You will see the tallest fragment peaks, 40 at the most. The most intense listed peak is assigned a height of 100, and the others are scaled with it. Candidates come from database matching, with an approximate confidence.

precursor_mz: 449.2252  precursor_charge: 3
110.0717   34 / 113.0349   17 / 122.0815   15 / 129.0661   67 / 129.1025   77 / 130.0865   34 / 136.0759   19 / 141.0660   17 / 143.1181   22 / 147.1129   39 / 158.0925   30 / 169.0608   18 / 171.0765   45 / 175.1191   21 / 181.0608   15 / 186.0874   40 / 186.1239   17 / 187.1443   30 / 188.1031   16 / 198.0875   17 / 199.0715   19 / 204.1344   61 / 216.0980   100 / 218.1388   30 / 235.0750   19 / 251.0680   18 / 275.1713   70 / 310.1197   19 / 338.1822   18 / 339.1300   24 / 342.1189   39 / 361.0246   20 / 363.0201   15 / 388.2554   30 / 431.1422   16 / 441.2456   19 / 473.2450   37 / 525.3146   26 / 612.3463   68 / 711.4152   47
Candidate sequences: {"TNANSM[+15.9949]VSHIAGK": "almost certain"}
Modifications: oxidation on M6
Formula: C54H92N18O20S
Precursor error: +6.1 ppm
Share of listed intensity explained: 69%
Observed mass: 1344.654 Da
Order not fixed by the main ion series: T1-N2, A3-N4, S5-M6
Ion assignments:
- y1, 147.1129
- y2, 204.1344
- y3, 275.1713
- y4, 388.2554
- y5, 525.3146
- y6, 612.3463
- y7, 711.4152
- y9^2, 473.2450
- b2, 216.0980
- y1-18, 129.1025
- y1-17, 130.0865
- y2-18, 186.1239
- y9-64^2, 441.2456
- b2-18, 198.0875
- b2-17, 199.0715
- a2, 188.1031
- int. AG, 129.0661
- int. NA-28, 158.0925
- int. NA, 186.0874
- int. SM[+15.9949], 235.0750
- int. SHI, 338.1822
- H immonium, 110.0717

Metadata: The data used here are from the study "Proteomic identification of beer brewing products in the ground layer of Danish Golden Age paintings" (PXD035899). Canvas samples extracted in GuHCl/TCEP/CAA/Tris at 80°C, LysC then trypsin digestion, C18 stage-tip cleanup; nanoLC C18 77 min gradient, DDA on Q Exactive HF (pilot top12, main top10) or Q Exactive HF-X. Recorded for this sample: material: painting ground layer (canvas). The proteins underwent trypsin digestion. Data were collected with HCD fragmentation on Q Exactive HF.